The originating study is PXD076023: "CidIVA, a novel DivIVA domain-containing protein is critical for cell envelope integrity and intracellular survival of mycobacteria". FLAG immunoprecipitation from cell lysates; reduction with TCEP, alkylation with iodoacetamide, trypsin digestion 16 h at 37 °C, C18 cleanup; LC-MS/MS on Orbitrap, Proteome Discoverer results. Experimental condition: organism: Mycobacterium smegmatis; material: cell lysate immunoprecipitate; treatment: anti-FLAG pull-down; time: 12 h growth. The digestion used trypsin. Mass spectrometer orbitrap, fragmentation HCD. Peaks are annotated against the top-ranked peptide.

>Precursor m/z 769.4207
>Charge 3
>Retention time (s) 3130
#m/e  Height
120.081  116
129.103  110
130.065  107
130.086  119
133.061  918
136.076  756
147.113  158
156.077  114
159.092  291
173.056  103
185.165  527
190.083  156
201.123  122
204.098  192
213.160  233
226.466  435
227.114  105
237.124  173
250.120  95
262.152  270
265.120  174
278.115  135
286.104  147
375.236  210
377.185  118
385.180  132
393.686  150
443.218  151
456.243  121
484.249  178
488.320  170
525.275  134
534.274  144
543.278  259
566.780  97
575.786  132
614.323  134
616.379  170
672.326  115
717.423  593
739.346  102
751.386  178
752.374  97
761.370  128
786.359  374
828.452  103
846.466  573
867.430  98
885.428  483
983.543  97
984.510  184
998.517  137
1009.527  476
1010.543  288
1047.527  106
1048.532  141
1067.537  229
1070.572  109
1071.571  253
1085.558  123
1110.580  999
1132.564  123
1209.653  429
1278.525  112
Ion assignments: 262.152 = y(2) +SR, 375.236 = y(3) +L, 488.320 = y(4) +I, 616.379 = y(5) +Q, 717.423 = y(6) +T, 846.466 = y(7) +E, 1009.527 = y(8) +Y, 1110.580 = y(9) +T, 1209.653 = y(10) +V, 213.160 = b(2) +LV, 998.517 = b(10), 828.452 = y(7)-H2O, 185.165 = a(2), 456.243 = PGTSL internal, 543.278 = PGTSLS internal, 136.076 = imm Y
Hits:
  LVPGTSLSENVVTYETQILSR - high
PTMs: none
Monoisotopic mass: 2305.2165 Da
Explained intensity: 42%
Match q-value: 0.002